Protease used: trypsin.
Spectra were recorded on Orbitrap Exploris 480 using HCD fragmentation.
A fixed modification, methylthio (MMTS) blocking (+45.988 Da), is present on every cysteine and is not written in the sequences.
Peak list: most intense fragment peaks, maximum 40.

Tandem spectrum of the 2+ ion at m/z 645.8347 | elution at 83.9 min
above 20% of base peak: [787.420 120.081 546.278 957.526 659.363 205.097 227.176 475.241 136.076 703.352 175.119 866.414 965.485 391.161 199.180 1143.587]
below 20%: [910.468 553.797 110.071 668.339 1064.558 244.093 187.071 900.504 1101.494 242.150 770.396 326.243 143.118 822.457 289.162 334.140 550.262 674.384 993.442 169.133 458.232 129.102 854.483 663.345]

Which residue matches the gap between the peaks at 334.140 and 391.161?
Peak-to-peak difference 57.021; matches glycine (G), residue mass 57.021.

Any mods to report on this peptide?
None to report.

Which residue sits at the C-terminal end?
Arginine, i.e. R.

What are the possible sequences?
FGEGIQLAWNR (secure, 99%)

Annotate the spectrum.
120.081 imm(F) | 175.119 y1 | 187.071 int. GE | 205.097 b2 | 242.150 int. IQ | 244.093 int. GEG | 289.162 y2 | 334.140 b3 | 391.161 b4 | 475.241 y3 | 546.278 y4 | 659.363 y5 | 770.396 y6-NH3 | 787.420 y6 | 900.504 y7 | 957.526 y8 | 1143.587 y10

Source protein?
Desmoplakin (Dsp, F1LMV6), residues 104 to 114.

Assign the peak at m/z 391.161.
m/z 391.161 is identified as b4, representing the first 4 residues (FGEG), charge 1+.